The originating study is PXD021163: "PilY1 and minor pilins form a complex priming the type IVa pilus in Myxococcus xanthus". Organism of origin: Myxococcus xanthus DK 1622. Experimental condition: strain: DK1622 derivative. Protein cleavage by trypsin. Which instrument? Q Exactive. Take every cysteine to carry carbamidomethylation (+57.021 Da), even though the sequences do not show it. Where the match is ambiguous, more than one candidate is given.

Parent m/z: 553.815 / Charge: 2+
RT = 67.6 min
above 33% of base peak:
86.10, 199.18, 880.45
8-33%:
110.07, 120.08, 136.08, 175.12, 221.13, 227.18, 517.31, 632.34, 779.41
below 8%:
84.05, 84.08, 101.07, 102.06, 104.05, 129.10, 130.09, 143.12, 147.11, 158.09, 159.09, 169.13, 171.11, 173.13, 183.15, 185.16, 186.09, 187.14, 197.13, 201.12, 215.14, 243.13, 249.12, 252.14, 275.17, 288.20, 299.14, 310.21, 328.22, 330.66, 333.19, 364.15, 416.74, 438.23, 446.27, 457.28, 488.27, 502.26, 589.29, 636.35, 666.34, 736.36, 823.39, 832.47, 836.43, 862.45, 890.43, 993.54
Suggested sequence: LLTFDALGTR
Estimated probability: 99%
Mods: none
Formula: C50H83N13O15
Explained intensity: 76%
Bonds covered: 8 of 9
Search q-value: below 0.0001
Protein match: Molybdopterin-synthase adenylyltransferase (MXAN_2588, Q1D966)
Location: 354-363
Precursor neutral mass: 1105.615 Da
Order not shown by the fragments: G8-T9
Assignments:
175.12 → y1
333.19 → y3
446.27 → y4
517.31 → y5
632.34 → y6
779.41 → y7
880.45 → y8
993.54 → y9
227.18 → b2
328.22 → b3
158.09 → y1-NH3
862.45 → y8-H2O
488.27 → y9-H2O++
310.21 → b3-H2O
457.28 → b4-H2O
199.18 → a2
143.12 → internal LG-CO
171.11 → internal LG
187.14 → internal LT-CO
197.13 → internal LT-H2O
215.14 → internal LT
221.13 → internal TF-CO
249.12 → internal TF
364.15 → internal TFD
86.10 → immonium L/I
120.08 → immonium F